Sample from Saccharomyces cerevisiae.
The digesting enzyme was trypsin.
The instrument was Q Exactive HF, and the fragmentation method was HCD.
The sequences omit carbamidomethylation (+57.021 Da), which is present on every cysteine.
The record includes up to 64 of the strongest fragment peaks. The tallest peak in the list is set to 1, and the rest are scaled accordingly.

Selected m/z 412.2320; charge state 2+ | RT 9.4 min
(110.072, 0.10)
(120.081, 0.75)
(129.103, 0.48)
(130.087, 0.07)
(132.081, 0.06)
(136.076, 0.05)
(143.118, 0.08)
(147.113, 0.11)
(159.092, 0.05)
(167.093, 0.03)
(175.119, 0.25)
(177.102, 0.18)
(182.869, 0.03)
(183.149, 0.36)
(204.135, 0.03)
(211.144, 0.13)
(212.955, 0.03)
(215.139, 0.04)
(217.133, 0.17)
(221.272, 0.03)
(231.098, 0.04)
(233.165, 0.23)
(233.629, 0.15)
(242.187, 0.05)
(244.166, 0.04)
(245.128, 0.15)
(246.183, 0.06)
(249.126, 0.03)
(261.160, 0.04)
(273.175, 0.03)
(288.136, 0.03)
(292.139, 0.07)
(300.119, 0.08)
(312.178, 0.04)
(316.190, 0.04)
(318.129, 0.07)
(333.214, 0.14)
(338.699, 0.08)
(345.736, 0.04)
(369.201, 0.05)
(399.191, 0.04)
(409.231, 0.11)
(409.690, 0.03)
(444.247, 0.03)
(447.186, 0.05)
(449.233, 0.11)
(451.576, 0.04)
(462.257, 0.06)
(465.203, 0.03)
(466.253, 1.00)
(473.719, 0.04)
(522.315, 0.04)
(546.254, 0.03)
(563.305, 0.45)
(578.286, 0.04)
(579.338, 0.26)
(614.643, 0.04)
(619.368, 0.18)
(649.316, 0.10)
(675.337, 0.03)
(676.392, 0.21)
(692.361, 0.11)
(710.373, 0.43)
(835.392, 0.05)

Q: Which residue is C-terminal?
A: The residue is lysine (K).

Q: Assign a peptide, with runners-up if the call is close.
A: IFTESVK
Confidence: 0.99

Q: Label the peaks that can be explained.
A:
- F immonium, 120.081
- y1-H2O, 129.103
- y1-NH3, 130.087
- y1, 147.113
- a2, 233.165
- y2, 246.183
- b2, 261.160
- int(TES-H2O), 300.119
- y3-NH3, 316.190
- int(TES), 318.129
- y3, 333.214
- y4-H2O, 444.247
- y4, 462.257
- int(FTES), 465.203
- y5, 563.305
- b5, 578.286
- y6-H2O, 692.361
- y6, 710.373